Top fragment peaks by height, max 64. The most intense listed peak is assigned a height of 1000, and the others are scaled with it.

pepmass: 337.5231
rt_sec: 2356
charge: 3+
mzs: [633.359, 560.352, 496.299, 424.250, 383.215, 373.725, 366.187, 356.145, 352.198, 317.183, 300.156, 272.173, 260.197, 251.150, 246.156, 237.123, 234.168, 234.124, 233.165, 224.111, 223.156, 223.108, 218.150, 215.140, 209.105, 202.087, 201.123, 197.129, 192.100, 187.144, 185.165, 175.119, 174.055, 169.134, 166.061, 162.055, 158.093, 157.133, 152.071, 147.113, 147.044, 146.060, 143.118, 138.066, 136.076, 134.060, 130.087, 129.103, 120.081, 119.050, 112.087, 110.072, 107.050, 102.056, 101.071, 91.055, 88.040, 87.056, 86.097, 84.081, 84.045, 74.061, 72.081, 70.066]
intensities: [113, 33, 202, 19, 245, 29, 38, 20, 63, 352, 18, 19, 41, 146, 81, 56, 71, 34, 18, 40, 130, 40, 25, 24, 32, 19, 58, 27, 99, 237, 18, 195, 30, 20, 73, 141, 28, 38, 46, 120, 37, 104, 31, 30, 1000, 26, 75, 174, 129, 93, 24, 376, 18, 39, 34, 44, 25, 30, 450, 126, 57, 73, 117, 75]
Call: YTIHIHAR, probability 99%
PTMs: none; Molecular formula: C46H71N15O11; Calculated mass: 1009.5457 Da; Intensity explained: 63%; Cleavages seen: 7 of 7; Observed mass: 1009.547 Da; Cleavage: one end was not made by the enzyme; Order not shown by the fragments: none
Marked peaks:
  175.119 y1
  246.156 y2
  383.215 y3
  496.299 y4
  633.359 y5
  317.183 y5^2+
  373.725 y6^2+
  424.250 y7^2+
  158.093 y1-NH3
  366.187 y3-NH3
  237.123 a2
  187.144 internal TI-CO
  197.129 internal TI-H2O
  209.105 internal HA
  215.140 internal TI
  223.156 internal IH-CO
  251.150 internal IH
  352.198 internal TIH
  74.061 imm(T)
  86.097 imm(L/I)
  110.072 imm(H)
  112.087 imm(R-NH3)
  136.076 imm(Y)

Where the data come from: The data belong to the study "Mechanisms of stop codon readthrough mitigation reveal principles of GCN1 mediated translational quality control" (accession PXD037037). Species in the dataset: Caenorhabditis elegans and Homo sapiens. Cleaved with trypsin. Instrument used: Q Exactive HF. Fragmentation used: HCD.